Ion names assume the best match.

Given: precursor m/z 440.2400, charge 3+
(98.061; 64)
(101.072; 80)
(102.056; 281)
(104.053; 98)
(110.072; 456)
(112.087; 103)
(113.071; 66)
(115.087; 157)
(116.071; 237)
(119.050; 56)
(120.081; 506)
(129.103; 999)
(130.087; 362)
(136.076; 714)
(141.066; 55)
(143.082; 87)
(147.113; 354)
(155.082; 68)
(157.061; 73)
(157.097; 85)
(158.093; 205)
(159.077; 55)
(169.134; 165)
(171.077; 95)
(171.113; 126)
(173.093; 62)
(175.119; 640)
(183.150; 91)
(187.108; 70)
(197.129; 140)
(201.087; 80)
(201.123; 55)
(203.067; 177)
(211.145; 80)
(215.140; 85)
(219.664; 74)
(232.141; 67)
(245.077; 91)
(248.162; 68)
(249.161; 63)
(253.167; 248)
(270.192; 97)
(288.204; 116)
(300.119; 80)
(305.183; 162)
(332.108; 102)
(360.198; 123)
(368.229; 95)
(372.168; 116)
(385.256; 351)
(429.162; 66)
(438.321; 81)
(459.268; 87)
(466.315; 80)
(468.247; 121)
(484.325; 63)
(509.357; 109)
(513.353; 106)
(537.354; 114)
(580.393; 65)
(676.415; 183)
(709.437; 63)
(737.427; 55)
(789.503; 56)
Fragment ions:
- 175.119: y1
- 288.204: y2
- 385.256: y3
- 513.353: y4
- 676.415: y5
- 789.503: y6
- 158.093: y1-NH3
- 270.192: y2-H2O
- 368.229: y3-NH3
- 171.113: a2
- 300.119: internal-PSN(+0.98)
- 332.108: internal-SN(+0.98)E
- 429.162: internal-PSN(+0.98)E
- 102.056: Imm-E
- 112.087: Imm-R-NH3
- 136.076: Imm-Y
Match: TPSN(+0.98)ELYKPLR
Match confidence: 0.98
Alternative assignments: n/a
Modified residues: deamidation on N4; Mass error: +4.0 ppm; Share of listed intensity explained: 33%; Cleavages seen: 6 of 10; From protein: Programmed cell death 6-interacting protein (PDCD6IP, Q8WUM4); Residues: 479-489; Species: Homo sapiens; Order not shown by the fragments: T1-E5

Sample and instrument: This one is from Homo sapiens. The sample: material: urinary exosomes. The digestion used trypsin. Fragmented using HCD.